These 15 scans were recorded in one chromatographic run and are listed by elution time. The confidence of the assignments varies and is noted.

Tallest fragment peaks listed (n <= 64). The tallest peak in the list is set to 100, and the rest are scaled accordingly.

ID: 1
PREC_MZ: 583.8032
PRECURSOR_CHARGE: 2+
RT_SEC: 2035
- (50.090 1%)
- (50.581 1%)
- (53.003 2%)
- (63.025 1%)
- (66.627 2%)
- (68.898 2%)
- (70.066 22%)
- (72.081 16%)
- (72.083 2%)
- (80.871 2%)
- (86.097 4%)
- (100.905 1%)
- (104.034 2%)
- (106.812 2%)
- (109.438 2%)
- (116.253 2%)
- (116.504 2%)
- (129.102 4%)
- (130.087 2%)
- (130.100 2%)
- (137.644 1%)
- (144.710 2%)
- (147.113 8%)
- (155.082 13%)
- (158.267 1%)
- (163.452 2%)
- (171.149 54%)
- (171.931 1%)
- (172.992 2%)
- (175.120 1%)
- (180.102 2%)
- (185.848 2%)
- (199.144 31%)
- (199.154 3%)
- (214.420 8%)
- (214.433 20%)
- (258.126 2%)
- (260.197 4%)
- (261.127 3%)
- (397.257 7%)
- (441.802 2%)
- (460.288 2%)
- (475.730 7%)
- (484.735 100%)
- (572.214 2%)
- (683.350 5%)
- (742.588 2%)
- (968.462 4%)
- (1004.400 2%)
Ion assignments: 147.113 -> y1 +K; 260.197 -> y2 +L; 397.257 -> y3 +H; 683.350 -> y6 +GND; 968.462 -> y9 +PGM; 484.735 -> y9^2+; 199.144 -> b2 +VV; 129.102 -> y1-H2O; 130.087 -> y1-NH3; 475.730 -> y9-H2O^2+; 171.149 -> a2; 155.082 -> int. PG; 572.214 -> int. PGMGND; 70.066 -> imm. P; 72.081 -> imm. V; 86.097 -> imm. L/I
Proposed sequence: VVPGMGNDHLK [99%]

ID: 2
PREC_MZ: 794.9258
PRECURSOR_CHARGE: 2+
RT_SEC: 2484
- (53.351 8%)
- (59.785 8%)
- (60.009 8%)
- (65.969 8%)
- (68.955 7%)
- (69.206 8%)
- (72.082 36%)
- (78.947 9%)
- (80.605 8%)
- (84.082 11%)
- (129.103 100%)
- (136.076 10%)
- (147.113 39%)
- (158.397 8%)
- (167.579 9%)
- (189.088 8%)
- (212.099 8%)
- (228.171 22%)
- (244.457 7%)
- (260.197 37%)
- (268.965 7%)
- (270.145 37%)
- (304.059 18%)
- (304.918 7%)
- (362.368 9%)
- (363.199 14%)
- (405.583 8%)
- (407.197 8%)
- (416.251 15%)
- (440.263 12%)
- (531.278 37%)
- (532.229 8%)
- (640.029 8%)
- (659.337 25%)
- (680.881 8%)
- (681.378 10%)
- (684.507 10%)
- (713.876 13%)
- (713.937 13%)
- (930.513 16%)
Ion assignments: 147.113 -> y1 +K; 260.197 -> y2 +L; 930.513 -> y8; 189.088 -> b2 +ST; 416.251 -> b4 +VK; 531.278 -> b5 +D; 659.337 -> b6 +Q; 129.103 -> y1-H2O; 270.145 -> b3-H2O; 72.082 -> imm. V; 84.082 -> imm. K-NH3
Proposed sequence: STVKDQPLTTEELK [90%]

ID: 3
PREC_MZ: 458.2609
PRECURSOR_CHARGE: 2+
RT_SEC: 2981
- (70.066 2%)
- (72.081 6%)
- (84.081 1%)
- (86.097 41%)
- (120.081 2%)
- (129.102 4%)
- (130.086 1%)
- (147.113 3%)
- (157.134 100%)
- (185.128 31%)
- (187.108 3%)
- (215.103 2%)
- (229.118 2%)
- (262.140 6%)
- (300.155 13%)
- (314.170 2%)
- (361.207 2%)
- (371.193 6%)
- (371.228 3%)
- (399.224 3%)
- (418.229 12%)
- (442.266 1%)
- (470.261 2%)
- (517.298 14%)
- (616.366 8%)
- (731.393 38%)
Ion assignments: 147.113 -> y1 +K; 262.140 -> y2 +D; 361.207 -> y3 +V; 418.229 -> y4 +G; 517.298 -> y5 +V; 616.366 -> y6 +V; 731.393 -> y7 +D; 185.128 -> b2 +AI; 300.155 -> b3 +D; 399.224 -> b4 +V; 129.102 -> y1-H2O; 130.086 -> y1-NH3; 157.134 -> a2; 371.228 -> a4; 187.108 -> int. DV-CO; 215.103 -> int. DV; 229.118 -> int. ID; 314.170 -> int. DVV; 371.193 -> int. DVVG; 72.081 -> imm. V; 84.081 -> imm. K-NH3; 86.097 -> imm. L/I
Proposed sequence: AIDVVGVDK [99%]

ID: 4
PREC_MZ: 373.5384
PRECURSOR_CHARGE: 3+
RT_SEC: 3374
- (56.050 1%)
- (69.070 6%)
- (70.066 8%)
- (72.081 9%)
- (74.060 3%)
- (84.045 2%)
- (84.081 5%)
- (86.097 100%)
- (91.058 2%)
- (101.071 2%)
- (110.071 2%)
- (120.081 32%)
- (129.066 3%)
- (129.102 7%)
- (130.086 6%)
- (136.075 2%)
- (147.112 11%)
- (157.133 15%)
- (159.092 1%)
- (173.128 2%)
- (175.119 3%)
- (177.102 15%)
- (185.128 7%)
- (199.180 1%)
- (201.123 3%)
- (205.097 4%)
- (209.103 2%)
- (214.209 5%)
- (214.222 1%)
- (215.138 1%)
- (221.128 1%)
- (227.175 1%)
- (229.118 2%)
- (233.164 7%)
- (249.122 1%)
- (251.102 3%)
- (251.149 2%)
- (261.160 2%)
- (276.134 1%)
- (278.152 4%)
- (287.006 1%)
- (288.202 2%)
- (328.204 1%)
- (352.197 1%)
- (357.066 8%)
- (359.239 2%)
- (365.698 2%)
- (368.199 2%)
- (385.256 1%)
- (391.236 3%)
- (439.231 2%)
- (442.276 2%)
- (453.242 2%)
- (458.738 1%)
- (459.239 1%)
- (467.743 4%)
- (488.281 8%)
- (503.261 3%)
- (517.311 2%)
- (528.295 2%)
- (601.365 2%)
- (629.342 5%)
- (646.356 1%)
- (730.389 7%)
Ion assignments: 147.112 -> y1 +K; 74.060 -> y1^2+; 278.152 -> y2 +M; 391.236 -> y3 +L; 528.295 -> y4 +H; 629.342 -> y5 +T; 730.389 -> y6 +T; 365.698 -> y6^2+; 439.231 -> y7^2+ +F; 467.743 -> y8^2+ +G; 503.261 -> y9^2+ +A; 185.128 -> b2 +IA; 129.102 -> y1-H2O; 130.086 -> y1-NH3; 458.738 -> y8-H2O^2+; 157.133 -> a2; 101.071 -> int. AG-CO; 129.066 -> int. AG; 177.102 -> int. GF-CO; 205.097 -> int. GF; 221.128 -> int. FT-CO; 249.122 -> int. FT; 251.149 -> int. HL; 276.134 -> int. AGF; 352.197 -> int. THL; 453.242 -> int. TTHL; 84.081 -> imm. K-NH3; 86.097 -> imm. L/I; 110.071 -> imm. H; 120.081 -> imm. F; 459.239 -> y8-H2O^2+ iso1
Proposed sequence: IAGFTTHLMK [99%]

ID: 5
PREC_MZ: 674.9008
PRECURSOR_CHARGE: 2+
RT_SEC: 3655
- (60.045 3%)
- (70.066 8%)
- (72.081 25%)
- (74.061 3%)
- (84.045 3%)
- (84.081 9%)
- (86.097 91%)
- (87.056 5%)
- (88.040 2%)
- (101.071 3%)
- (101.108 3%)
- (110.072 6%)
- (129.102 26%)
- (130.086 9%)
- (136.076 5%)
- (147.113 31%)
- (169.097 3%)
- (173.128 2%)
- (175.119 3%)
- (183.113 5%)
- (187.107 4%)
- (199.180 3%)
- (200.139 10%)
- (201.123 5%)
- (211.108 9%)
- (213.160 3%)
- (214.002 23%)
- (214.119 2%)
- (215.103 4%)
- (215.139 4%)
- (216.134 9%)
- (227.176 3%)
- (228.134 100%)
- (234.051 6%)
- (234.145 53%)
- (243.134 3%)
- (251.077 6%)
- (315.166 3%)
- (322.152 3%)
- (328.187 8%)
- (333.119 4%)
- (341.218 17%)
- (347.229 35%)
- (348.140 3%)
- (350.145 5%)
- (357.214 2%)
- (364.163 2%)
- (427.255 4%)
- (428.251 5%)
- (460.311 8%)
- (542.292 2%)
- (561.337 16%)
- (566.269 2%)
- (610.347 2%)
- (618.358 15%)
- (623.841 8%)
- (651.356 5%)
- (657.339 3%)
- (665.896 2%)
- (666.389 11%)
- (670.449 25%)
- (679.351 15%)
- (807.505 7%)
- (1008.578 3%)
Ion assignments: 147.113 -> y1 +K; 234.145 -> y2 +S; 347.229 -> y3 +L; 460.311 -> y4 +I; 670.449 -> y6 +PL; 807.505 -> y7 +H; 1008.578 -> y9 +SN; 561.337 -> y10^2+ +I; 618.358 -> y11^2+ +N; 228.134 -> b2 +IN; 341.218 -> b3 +I; 428.251 -> b4 +S; 542.292 -> b5 +N; 679.351 -> b6 +H; 129.102 -> y1-H2O; 130.086 -> y1-NH3; 216.134 -> y2-H2O; 211.108 -> b2-NH3; 200.139 -> a2; 651.356 -> a6; 665.896 -> parent-H2O^2+; 666.389 -> parent-NH3^2+; 173.128 -> int. IS-CO; 183.113 -> int. IS-H2O; 199.180 -> int. LI-CO; 201.123 -> int. IS; 227.176 -> int. LI; 315.166 -> int. NIS; 60.045 -> imm. S; 70.066 -> imm. P; 84.081 -> imm. K-NH3; 86.097 -> imm. L/I; 87.056 -> imm. N; 101.108 -> imm. K; 110.072 -> imm. H
Proposed sequence: INISNHPLILSK [99%]

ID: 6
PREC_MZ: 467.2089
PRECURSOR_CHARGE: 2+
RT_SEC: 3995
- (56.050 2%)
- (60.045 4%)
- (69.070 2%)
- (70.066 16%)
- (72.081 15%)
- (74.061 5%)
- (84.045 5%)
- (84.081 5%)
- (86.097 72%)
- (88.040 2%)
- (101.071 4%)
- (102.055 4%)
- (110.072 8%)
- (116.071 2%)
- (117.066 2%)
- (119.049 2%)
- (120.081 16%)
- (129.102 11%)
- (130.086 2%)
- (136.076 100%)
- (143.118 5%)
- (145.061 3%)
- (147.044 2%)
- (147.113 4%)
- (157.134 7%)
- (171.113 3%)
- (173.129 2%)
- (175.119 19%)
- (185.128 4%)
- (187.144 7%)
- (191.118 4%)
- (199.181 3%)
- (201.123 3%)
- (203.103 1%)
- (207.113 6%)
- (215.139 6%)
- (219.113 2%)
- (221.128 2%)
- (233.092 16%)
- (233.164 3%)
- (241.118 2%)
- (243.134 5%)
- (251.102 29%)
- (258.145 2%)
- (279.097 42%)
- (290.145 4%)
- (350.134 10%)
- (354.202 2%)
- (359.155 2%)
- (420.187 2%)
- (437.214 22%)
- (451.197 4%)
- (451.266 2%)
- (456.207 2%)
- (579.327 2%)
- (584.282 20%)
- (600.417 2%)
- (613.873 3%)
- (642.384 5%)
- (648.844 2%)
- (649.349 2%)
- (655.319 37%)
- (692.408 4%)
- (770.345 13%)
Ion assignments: 175.119 -> y1 +R; 290.145 -> y2 +D; 437.214 -> y3 +F; 584.282 -> y4 +F; 655.319 -> y5 +A; 770.345 -> y6 +D; 279.097 -> b2 +YD; 350.134 -> b3 +A; 420.187 -> y3-NH3; 251.102 -> a2; 191.118 -> int. AF-CO; 219.113 -> int. AF; 88.040 -> imm. D; 120.081 -> imm. F; 136.076 -> imm. Y
Proposed sequence: YDAFFDR [99%]

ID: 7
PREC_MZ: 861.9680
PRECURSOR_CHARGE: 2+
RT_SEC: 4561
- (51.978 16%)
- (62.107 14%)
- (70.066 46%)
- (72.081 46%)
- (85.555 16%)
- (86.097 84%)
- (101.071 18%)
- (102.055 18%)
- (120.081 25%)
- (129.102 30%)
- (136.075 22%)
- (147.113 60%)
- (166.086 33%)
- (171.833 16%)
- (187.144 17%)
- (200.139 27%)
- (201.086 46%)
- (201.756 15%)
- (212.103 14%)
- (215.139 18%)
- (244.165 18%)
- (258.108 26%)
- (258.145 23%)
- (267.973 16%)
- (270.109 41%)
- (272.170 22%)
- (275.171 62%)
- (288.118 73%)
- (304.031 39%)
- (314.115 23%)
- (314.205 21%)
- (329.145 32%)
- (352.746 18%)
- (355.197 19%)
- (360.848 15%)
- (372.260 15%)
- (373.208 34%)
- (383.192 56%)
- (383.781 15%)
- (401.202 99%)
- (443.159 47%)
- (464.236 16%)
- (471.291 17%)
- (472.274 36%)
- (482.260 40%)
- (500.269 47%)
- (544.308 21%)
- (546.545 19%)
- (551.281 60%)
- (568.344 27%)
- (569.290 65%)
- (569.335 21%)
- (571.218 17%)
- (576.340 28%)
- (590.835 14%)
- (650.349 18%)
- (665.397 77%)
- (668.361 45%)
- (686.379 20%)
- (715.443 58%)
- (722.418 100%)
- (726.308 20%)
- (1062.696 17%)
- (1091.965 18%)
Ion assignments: 147.113 -> y1 +K; 275.171 -> y2 +Q; 471.291 -> y4 +PV; 568.344 -> y5 +P; 665.397 -> y6 +P; 722.418 -> y7 +G; 288.118 -> b3 +GET; 401.202 -> b4 +I; 500.269 -> b5 +V; 129.102 -> y1-H2O; 258.145 -> y2-NH3; 270.109 -> b3-H2O; 383.192 -> b4-H2O; 482.260 -> b5-H2O; 569.290 -> b6-H2O; 668.361 -> b7-H2O; 373.208 -> a4; 472.274 -> a5; 187.144 -> int. TI-CO; 215.139 -> int. TI; 314.205 -> int. TIV; 70.066 -> imm. P; 72.081 -> imm. V; 86.097 -> imm. L/I; 101.071 -> imm. Q; 102.055 -> imm. E
Proposed sequence: GETIVSVSVEGPPPVQK [99%]

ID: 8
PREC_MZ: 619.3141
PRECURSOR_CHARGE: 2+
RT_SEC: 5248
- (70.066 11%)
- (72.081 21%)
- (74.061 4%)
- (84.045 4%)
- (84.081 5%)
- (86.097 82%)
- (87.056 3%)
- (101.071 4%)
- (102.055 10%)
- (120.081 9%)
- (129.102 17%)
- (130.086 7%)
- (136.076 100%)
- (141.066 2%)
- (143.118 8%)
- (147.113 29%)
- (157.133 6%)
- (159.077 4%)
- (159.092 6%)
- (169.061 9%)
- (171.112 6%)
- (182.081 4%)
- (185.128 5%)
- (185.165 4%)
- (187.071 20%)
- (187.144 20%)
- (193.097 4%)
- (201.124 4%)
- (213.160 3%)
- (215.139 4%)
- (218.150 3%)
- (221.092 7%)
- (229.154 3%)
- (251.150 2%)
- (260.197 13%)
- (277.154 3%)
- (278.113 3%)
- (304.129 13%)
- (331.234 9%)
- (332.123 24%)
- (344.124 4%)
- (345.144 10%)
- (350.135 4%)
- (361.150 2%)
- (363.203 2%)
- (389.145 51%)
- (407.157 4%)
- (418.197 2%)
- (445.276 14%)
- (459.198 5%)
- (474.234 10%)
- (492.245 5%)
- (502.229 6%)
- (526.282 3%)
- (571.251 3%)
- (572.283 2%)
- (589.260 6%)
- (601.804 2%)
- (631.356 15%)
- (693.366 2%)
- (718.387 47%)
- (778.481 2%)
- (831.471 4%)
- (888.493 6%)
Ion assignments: 147.113 -> y1 +K; 260.197 -> y2 +L; 331.234 -> y3 +A; 445.276 -> y4 +N; 631.356 -> y5 +W; 718.387 -> y6 +S; 831.471 -> y7 +L; 888.493 -> y8 +G; 526.282 -> y9^2+ +Y; 187.071 -> b2 +EG; 350.135 -> b3 +Y; 407.157 -> b4 +G; 129.102 -> y1-H2O; 130.086 -> y1-NH3; 169.061 -> b2-H2O; 332.123 -> b3-H2O; 389.145 -> b4-H2O; 502.229 -> b5-H2O; 589.260 -> b6-H2O; 102.055 -> a1; 159.077 -> a2; 143.118 -> int. GL-CO; 157.133 -> int. AL-CO; 171.112 -> int. GL; 185.128 -> int. AL; 193.097 -> int. GY-CO; 201.124 -> int. LS; 221.092 -> int. GY; 278.113 -> int. GYG; 459.198 -> int. SWNA; 84.045 -> imm. E-H2O; 84.081 -> imm. K-NH3; 86.097 -> imm. L/I; 87.056 -> imm. N; 136.076 -> imm. Y; 159.092 -> imm. W
Proposed sequence: EGYGLSWNALK [99%]

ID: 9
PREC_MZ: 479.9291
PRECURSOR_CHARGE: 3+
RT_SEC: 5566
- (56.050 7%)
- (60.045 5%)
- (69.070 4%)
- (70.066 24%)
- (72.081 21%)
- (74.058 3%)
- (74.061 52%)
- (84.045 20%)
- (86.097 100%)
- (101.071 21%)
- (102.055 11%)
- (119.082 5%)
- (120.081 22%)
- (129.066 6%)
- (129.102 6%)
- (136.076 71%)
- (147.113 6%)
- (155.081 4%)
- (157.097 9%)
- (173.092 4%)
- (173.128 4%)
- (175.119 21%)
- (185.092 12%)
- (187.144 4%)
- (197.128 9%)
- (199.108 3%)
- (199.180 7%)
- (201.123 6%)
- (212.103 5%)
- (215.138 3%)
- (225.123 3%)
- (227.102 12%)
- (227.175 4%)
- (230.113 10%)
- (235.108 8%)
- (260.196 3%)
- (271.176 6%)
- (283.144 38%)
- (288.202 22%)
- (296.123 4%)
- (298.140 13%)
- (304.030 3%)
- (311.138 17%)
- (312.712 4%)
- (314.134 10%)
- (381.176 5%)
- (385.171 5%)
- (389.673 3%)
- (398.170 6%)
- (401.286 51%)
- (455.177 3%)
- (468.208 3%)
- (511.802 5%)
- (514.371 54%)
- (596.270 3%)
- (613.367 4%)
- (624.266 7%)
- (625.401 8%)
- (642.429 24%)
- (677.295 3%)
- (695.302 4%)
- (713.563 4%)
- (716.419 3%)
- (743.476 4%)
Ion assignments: 175.119 -> y1 +R; 288.202 -> y2 +L; 401.286 -> y3 +I; 514.371 -> y4 +I; 642.429 -> y5 +Q; 743.476 -> y6 +T; 311.138 -> b2 +YF; 398.170 -> b3 +S; 624.266 -> b5 +PE; 695.302 -> b6 +A; 271.176 -> y2-NH3; 625.401 -> y5-NH3; 511.802 -> y9-H2O^2+; 677.295 -> b6-H2O; 283.144 -> a2; 596.270 -> a5; 155.081 -> int. AT-H2O; 157.097 -> int. SP-CO; 173.092 -> int. AT; 185.092 -> int. SP; 199.108 -> int. PE-CO; 199.180 -> int. II-CO; 212.103 -> int. TQ-H2O; 227.102 -> int. PE; 227.175 -> int. II; 230.113 -> int. TQ; 235.108 -> int. FS; 296.123 -> int. SPE-H2O; 298.140 -> int. PEA; 314.134 -> int. SPE; 385.171 -> int. SPEA; 60.045 -> imm. S; 70.066 -> imm. P; 74.061 -> imm. T; 84.045 -> imm. E-H2O; 86.097 -> imm. L/I; 101.071 -> imm. Q; 102.055 -> imm. E; 120.081 -> imm. F; 136.076 -> imm. Y
Proposed sequence: YFSPEATQIILR [99%]

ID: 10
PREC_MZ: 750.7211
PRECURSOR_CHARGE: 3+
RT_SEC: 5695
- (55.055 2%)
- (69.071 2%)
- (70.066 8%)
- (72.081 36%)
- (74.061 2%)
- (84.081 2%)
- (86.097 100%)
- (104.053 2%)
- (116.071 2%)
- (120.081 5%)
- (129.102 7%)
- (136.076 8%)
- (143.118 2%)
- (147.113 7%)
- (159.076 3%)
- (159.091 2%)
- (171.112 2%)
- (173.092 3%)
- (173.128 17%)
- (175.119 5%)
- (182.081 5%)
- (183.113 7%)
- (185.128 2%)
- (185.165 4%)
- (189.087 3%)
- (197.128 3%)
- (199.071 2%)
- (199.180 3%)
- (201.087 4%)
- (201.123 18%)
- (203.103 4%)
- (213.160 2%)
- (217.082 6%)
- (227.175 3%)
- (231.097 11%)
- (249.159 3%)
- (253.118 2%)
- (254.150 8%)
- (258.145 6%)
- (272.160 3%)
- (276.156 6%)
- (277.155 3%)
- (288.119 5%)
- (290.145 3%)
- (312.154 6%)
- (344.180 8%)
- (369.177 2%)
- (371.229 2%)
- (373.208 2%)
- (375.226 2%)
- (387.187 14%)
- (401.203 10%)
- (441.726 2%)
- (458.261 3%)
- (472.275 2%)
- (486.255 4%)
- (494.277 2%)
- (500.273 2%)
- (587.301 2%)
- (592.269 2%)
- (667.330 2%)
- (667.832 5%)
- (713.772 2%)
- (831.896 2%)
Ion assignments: 147.113 -> y1 +K; 74.061 -> y1^2+; 276.156 -> y2 +E; 203.103 -> y3^2+ +E; 494.277 -> y8^2+; 201.123 -> b2 +IS; 272.160 -> b3 +A; 401.203 -> b4 +E; 500.273 -> b5 +V; 129.102 -> y1-H2O; 258.145 -> y2-H2O; 387.187 -> y3-H2O; 183.113 -> b2-H2O; 254.150 -> b3-H2O; 173.128 -> a2; 373.208 -> a4; 472.275 -> a5; 159.076 -> int. SA; 173.092 -> int. AE-CO; 201.087 -> int. AE; 288.119 -> int. SAE; 72.081 -> imm. V; 84.081 -> imm. K-NH3; 86.097 -> imm. L/I; 136.076 -> imm. Y; 159.091 -> imm. W
Proposed sequence: ISAEVGWNYKDVVDRLEEK [90%]

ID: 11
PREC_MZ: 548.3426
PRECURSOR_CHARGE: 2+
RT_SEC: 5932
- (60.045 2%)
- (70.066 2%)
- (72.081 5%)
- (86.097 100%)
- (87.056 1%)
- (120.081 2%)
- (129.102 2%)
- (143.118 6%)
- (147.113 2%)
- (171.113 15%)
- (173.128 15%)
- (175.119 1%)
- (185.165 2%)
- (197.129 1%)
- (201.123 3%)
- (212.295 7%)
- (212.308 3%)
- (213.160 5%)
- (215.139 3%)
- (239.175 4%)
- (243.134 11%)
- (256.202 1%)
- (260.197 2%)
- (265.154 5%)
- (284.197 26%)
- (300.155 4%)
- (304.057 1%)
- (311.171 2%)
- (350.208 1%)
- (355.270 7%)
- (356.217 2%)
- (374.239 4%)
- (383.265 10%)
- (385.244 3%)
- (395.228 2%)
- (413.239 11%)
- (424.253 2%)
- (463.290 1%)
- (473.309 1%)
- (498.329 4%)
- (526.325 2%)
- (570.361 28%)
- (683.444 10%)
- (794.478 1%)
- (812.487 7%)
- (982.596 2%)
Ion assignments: 147.113 -> y1 +K; 260.197 -> y2 +L; 374.239 -> y3 +N; 473.309 -> y4 +V; 570.361 -> y5 +P; 683.444 -> y6 +L; 812.487 -> y7 +E; 463.290 -> y8^2+ +I; 982.596 -> y9 +G; 171.113 -> b2 +LG; 284.197 -> b3 +I; 413.239 -> b4 +E; 526.325 -> b5 +L; 129.102 -> y1-H2O; 794.478 -> y7-H2O; 395.228 -> b4-H2O; 143.118 -> a2; 256.202 -> a3; 385.244 -> a4; 498.329 -> a5; 197.129 -> int. PV; 215.139 -> int. IE-CO; 243.134 -> int. IE; 300.155 -> int. GIE; 311.171 -> int. PVN; 356.217 -> int. IEL; 424.253 -> int. LPVN; 70.066 -> imm. P; 72.081 -> imm. V; 86.097 -> imm. L/I; 87.056 -> imm. N
Proposed sequence: LGIELPVNLK [99%]

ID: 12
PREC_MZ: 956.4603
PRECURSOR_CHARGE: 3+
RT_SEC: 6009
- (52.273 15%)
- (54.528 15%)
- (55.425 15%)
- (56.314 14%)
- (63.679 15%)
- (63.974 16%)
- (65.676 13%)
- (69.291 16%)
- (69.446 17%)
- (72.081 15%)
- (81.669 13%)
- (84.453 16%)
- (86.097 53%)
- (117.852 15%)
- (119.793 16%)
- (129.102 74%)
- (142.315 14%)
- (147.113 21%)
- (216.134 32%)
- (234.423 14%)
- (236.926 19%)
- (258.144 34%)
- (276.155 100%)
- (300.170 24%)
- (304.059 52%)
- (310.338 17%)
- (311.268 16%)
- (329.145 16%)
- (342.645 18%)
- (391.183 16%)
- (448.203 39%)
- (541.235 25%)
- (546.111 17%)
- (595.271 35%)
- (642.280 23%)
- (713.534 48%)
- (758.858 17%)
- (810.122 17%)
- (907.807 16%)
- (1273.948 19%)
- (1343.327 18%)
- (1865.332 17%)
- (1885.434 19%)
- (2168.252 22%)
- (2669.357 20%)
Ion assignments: 147.113 -> y1 +K; 276.155 -> y2 +E; 391.183 -> y3 +D; 448.203 -> y4 +G; 595.271 -> y5 +F; 541.235 -> b6; 642.280 -> b7 +T; 129.102 -> y1-H2O; 258.144 -> y2-H2O; 329.145 -> b4-H2O; 72.081 -> imm. V; 86.097 -> imm. L/I
Proposed sequence: SATSGHTGSLGEISKQEIENVFFGDEK [90%]

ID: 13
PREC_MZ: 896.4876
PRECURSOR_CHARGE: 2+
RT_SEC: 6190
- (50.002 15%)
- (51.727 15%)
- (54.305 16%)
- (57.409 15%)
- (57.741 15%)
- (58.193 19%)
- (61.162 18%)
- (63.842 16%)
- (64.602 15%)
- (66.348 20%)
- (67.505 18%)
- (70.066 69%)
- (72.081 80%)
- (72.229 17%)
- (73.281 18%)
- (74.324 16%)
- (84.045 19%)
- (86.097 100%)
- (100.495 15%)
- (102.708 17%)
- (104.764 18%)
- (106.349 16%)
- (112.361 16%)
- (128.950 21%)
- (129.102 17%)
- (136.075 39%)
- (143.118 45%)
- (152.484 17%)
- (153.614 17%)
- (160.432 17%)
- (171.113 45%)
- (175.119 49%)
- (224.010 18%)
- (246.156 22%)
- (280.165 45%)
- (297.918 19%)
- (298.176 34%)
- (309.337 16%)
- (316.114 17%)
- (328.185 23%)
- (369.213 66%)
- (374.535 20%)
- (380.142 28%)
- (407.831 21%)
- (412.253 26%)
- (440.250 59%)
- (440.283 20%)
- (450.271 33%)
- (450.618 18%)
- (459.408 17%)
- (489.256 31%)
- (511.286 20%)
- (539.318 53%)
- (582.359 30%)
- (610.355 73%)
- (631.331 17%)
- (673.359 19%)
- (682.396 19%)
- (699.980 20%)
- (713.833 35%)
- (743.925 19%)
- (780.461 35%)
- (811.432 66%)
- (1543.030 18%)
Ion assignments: 175.119 -> y1 +R; 246.156 -> y2 +A; 489.256 -> y4 +GW; 631.331 -> y6 +AA; 811.432 -> y16^2+; 171.113 -> b2 +AV; 539.318 -> b6; 610.355 -> b7 +A; 780.461 -> b9 +GL; 450.271 -> b5-H2O; 143.118 -> a2; 582.359 -> a7; 280.165 -> int. PSL-H2O; 298.176 -> int. PSL; 369.213 -> int. PSLA; 440.250 -> int. PSLAA; 70.066 -> imm. P; 72.081 -> imm. V; 86.097 -> imm. L/I
Proposed sequence: AVPSLAAGLPHFAAGWAR [90%]

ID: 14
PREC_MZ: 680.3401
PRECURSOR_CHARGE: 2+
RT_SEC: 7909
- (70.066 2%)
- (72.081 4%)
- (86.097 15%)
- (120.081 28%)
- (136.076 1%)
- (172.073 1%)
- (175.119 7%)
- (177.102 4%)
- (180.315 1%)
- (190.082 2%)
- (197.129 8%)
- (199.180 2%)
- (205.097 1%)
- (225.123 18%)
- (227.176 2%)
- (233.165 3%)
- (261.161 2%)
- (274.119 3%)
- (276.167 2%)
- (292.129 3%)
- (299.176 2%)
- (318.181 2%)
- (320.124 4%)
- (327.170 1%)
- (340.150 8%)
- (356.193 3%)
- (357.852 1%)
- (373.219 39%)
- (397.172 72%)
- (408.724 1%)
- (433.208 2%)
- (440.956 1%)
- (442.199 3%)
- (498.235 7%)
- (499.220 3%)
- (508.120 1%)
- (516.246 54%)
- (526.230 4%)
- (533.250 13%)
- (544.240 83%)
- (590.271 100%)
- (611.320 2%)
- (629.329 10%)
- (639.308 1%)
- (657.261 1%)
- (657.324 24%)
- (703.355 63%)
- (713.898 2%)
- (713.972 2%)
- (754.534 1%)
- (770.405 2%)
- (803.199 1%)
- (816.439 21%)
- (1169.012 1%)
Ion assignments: 703.355 -> y7; 816.439 -> y8 +L; 408.724 -> y8^2+; 657.324 -> b5; 639.308 -> b5-H2O; 70.066 -> imm. P; 72.081 -> imm. V; 86.097 -> imm. L/I
Proposed sequence: M[Oxidation]KHMLDASSPVK [40%] / MKHM[Oxidation]LDASSPVK [15%] / other [45%]
The site of the modification is ambiguous.

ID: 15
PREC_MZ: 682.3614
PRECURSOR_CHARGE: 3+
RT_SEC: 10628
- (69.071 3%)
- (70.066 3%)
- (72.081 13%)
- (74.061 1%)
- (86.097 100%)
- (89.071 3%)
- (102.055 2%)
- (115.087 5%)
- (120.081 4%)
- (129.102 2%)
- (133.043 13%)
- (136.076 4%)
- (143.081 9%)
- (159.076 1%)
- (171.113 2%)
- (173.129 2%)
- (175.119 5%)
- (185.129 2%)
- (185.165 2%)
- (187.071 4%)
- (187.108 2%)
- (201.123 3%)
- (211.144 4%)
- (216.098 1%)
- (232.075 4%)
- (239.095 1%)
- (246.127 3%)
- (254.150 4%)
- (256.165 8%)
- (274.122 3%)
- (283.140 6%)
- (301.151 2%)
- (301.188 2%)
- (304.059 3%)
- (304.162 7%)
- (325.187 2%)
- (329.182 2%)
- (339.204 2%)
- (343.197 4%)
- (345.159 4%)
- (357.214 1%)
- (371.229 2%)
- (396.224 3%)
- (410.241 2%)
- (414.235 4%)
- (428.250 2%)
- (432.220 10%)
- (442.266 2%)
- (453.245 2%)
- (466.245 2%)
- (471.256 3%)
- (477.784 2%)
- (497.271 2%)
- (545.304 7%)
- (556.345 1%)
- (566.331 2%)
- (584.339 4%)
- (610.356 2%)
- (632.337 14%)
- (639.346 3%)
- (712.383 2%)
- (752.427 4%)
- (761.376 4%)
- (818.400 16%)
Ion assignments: 175.119 -> y1 +R; 304.162 -> y2 +E; 432.220 -> y3 +Q; 545.304 -> y4 +L; 632.337 -> y5 +S; 761.376 -> y6 +E; 818.400 -> y7 +G; 466.245 -> y8^2+ +I; 143.081 -> b2 +AA; 256.165 -> b3 +L; 343.197 -> b4 +S; 414.235 -> b5 +A; 471.256 -> b6 +G; 584.339 -> b7 +L; 325.187 -> b4-H2O; 396.224 -> b5-H2O; 453.245 -> b6-H2O; 566.331 -> b7-H2O; 752.427 -> b9-H2O; 115.087 -> a2; 556.345 -> a7; 159.076 -> int. SA; 171.113 -> int. GL; 173.129 -> int. LS-CO; 185.129 -> int. AL; 187.071 -> int. GE; 187.108 -> int. SV; 201.123 -> int. LS; 216.098 -> int. SAG; 232.075 -> int. AC[Carbamidomethyl]; 246.127 -> int. C[Carbamidomethyl]I-CO; 274.122 -> int. C[Carbamidomethyl]I; 329.182 -> int. SLQ; 345.159 -> int. IAC[Carbamidomethyl]; 357.214 -> int. GLSV; 371.229 -> int. SVIA; 72.081 -> imm. V; 86.097 -> imm. L/I; 102.055 -> imm. E; 133.043 -> imm. C(cam)
Proposed sequence: AALSAGLSVIAC[Carbamidomethyl]IGESLQER [99%]

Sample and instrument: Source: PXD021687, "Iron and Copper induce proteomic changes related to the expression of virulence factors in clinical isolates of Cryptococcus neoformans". The sample under study is from Cryptococcus neoformans VNI. Protease for the digest: trypsin. Instrument of acquisition: Q Exactive HF.